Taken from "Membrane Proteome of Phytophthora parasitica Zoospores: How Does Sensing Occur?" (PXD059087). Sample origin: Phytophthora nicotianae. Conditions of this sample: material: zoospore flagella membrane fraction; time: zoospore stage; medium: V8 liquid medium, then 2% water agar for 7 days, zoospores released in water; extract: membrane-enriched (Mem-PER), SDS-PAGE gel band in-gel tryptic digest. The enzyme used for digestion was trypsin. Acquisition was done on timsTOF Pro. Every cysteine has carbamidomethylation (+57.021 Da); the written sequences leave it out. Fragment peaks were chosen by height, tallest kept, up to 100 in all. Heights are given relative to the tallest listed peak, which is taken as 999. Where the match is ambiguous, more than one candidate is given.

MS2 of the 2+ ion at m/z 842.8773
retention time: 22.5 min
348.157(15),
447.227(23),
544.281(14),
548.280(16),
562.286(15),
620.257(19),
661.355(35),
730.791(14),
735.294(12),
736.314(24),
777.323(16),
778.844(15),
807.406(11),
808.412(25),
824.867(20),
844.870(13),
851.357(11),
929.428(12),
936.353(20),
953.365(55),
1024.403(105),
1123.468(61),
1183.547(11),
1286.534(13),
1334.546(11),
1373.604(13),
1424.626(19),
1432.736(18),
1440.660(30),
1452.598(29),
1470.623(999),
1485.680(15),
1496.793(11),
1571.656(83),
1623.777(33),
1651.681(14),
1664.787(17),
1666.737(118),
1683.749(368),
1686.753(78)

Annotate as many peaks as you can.
PSY internal = 348.157, PSYV internal = 447.227, b5-H2O = 544.281, b5 = 562.286, y5 = 620.257, b6 = 661.355, y6 = 735.294, y13-H2O++ = 777.323, y7 = 953.365, y8 = 1024.403, y9 = 1123.468, y10 = 1286.534, y12-H2O = 1452.598, y12 = 1470.623, y13 = 1571.656

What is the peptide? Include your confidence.
ITPSYVAW(diox)DSNDER
Conf.: high, 90%

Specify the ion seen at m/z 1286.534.
m/z 1286.534 represents y10, namely the last 10 residues (YVAWDSNDER), charge 1+.

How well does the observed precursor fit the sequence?
Expected m/z 842.8761; deviation +1.4 ppm.

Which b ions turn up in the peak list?
b5 and b6.